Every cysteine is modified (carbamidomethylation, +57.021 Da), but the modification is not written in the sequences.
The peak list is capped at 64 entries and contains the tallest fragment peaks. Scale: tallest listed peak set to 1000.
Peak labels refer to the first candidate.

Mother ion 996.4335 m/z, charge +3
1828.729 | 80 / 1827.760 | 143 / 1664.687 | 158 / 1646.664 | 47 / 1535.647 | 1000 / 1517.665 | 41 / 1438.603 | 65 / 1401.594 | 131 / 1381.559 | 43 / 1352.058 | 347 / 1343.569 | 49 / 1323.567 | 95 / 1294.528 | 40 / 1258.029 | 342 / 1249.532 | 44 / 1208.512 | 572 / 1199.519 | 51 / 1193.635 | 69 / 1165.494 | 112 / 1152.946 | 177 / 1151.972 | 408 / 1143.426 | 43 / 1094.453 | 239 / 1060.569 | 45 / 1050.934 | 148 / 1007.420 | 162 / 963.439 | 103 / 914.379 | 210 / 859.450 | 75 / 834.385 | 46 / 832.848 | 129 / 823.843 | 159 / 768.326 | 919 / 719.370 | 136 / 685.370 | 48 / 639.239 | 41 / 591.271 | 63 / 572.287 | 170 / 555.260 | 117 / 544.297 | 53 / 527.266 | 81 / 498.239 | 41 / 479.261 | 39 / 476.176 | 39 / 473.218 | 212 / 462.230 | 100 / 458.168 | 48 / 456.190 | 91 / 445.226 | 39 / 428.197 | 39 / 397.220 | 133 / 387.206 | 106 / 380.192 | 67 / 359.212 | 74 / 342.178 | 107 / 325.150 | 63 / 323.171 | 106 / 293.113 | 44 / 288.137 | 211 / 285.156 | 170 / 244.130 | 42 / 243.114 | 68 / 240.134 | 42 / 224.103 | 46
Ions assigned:
244.130: int(DK)
285.156: b3
288.137: int(VGM)
293.113: int(YE)
325.150: b4-17
342.178: b4
387.206: int(VGMV)
445.226: a5
456.190: b5-17
462.230: y4
473.218: b5
476.176: int(DSSW)
555.260: b6-17
572.287: b6
591.271: y5
685.370: b7
719.370: y6
768.326: y14(2+)
823.843: y15-18(2+)
832.848: y15(2+)
834.385: y7
914.379: y16(2+)
963.439: y8
1007.420: y17(2+)
1050.934: y18(2+)
1094.453: y19(2+)
1151.972: y20(2+)
1165.494: y10
1208.512: y21(2+)
1249.532: y22-17(2+)
1258.029: y22(2+)
1294.528: y11
1323.567: y23(2+)
1343.569: y24-17(2+)
1352.058: y24(2+)
1381.559: y12
1401.594: y25(2+)
1438.603: y13
1535.647: y14
1646.664: y15-18
1664.687: y15
1827.760: y16
Peptide matches:
1. GQVGMVIDSSWYEPGSESDEDKESAER: 0.99
PTMs: none
Calculated mass: 2986.2774 Da
Bonds covered: 21 of 26
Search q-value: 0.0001
Neutral mass: 2986.279 Da

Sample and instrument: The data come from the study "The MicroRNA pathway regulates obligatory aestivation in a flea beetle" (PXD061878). The biological source of the sample is Psylliodes chrysocephalus. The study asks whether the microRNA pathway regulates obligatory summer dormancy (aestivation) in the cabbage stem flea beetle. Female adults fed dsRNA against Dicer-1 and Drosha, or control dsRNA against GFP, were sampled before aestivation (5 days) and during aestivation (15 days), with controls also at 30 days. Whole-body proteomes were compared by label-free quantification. Recorded for this sample: material: whole body, adult females (pool of 4). Digestion protease: trypsin. MS instrument: Q Exactive | fragmentation: HCD.